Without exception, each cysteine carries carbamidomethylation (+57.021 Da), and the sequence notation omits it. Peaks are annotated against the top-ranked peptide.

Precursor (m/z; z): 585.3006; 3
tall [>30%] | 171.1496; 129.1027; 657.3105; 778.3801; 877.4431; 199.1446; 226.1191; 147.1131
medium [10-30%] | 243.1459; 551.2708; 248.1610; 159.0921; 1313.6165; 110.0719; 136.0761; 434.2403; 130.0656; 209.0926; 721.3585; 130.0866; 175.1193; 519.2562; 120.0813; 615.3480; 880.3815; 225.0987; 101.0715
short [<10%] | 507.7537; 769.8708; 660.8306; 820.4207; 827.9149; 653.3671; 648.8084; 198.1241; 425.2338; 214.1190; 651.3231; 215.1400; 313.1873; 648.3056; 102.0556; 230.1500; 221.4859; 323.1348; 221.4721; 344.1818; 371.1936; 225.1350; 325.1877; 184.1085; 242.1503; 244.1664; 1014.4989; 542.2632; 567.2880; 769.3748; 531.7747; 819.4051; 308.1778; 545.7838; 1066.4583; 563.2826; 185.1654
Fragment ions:
a2	171.1496
y1-H2O	129.1027
y12²⁺	657.3105
y14²⁺	778.3801
precursor²⁺	877.4431
b2	199.1446
y1	147.1131
NK internal	243.1459
y10²⁺	551.2708
y2	248.1610
Imm-W	159.0921
y12	1313.6165
Imm-H	110.0719
y3	434.2403
y13²⁺	721.3585
y1-NH3	130.0866
y14³⁺	519.2562
SH internal	225.0987
y9²⁺	507.7537
y14-NH3²⁺	769.8708
b13²⁺	660.8306
y7	820.4207
y15²⁺	827.9149
b6	653.3671
y12-H2O²⁺ 13C	648.8084
VN internal	214.1190
b3	313.1873
y12-H2O²⁺	648.3056
Imm-E	102.0556
y2-H2O	230.1500
y9	1014.4989
y10-H2O²⁺	542.2632
y14-H2O²⁺	769.3748
y15-NH3²⁺	819.4051
y4	563.2826
Peptide matches:
1) VVNKPDSHGGSLEWTK, 0.99
Modifications: none
Precursor mass error: +0.3 ppm
Bonds covered: 11 of 15
Protein: GTP-binding protein 1 (GTPBP1, O00178)
Species: Homo sapiens
Precursor neutral mass: 1752.880 Da

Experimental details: The sample analysed here came from Homo sapiens. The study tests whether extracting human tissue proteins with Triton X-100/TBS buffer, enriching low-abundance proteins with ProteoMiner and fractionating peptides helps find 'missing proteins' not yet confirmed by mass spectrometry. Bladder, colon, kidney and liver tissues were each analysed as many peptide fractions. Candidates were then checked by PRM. Conditions of this sample: material: bladder tissue; method: LC-MS/MS, Q Exactive HF. Tandem mass spectra were obtained by HCD.